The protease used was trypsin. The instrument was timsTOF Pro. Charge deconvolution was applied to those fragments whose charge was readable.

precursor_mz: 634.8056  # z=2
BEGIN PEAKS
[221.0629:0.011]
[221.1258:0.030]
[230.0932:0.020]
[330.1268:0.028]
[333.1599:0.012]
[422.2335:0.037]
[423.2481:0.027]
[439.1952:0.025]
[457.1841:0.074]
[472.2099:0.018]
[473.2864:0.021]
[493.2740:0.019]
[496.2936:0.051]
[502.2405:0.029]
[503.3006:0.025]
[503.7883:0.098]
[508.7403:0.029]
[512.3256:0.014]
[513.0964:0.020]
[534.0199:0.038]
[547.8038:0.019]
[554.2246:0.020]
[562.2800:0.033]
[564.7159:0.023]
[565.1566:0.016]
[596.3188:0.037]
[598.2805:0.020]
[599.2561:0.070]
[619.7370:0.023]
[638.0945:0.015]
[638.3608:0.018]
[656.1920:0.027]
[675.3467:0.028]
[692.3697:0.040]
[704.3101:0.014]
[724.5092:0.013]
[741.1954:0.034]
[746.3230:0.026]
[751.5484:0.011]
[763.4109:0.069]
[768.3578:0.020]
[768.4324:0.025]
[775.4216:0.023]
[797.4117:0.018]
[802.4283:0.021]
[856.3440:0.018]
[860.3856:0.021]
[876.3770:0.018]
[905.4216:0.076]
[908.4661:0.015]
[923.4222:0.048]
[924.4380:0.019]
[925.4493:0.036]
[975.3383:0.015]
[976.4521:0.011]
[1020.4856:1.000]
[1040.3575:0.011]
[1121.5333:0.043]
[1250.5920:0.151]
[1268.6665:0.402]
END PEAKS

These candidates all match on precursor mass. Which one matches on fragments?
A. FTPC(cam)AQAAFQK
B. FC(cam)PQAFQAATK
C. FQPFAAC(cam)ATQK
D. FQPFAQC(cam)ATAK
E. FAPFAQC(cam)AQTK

Candidate A. Matched b and y fragment ions: 7 for A, 1 for B, 1 for C, 1 for D and 1 for E.

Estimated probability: 0.99
Assignments: {"422.23": "y3", "493.27": "y4", "692.37": "y6", "763.41": "y7", "923.42": "y8", "1020.49": "y9", "1121.53": "y10", "675.35": "y6-17", "502.24": "y9-17(2+)", "221.13": "a2", "457.18": "PC(cam)AQ internal", "599.26": "PC(cam)AQAA internal"}